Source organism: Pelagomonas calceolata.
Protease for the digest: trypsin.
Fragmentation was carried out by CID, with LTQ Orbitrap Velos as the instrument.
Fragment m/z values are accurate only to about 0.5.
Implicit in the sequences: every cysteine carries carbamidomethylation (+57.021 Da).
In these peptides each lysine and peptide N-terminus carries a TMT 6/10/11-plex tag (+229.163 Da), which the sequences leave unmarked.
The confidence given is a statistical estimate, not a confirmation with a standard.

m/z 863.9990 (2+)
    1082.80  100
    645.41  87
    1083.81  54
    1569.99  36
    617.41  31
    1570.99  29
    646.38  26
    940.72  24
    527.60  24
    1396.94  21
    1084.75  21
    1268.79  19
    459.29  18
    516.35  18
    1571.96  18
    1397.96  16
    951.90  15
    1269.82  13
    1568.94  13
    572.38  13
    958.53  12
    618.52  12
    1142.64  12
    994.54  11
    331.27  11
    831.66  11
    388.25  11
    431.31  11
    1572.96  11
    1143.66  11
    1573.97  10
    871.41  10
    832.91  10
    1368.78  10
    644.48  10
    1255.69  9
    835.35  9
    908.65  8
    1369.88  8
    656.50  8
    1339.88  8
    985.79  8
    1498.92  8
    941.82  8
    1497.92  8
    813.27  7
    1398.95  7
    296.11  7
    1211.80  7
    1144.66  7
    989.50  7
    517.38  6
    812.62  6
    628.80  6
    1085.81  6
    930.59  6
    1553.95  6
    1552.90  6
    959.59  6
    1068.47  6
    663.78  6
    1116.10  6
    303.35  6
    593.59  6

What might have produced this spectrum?
TGAGEPESLALLLAR
Certainty: very strong
Lower-ranked matches: none found

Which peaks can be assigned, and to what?
1082.80	y10
645.41	b5
1083.81	y10 13C
617.41	a5
646.38	b5 13C
1396.94	y14
1268.79	y12
459.29	b3
516.35	b4
1397.96	y14 13C
1269.82	y12 13C
958.53	b8
1142.64	b10
331.27	b1
388.25	b2
431.31	a3
1143.66	b10 13C
871.41	b7
1368.78	b12
1255.69	b11
1369.88	b12 13C
656.50	y6
1339.88	y13
985.79	y9
1211.80	y11
517.38	b4 13C
930.59	a8
1553.95	b14 13C
1552.90	b14
959.59	b8 13C
303.35	a1

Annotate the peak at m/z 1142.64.
The identity of the m/z 1142.64 peak is b10: the first 10 residues (TGAGEPESLA), charge 1+.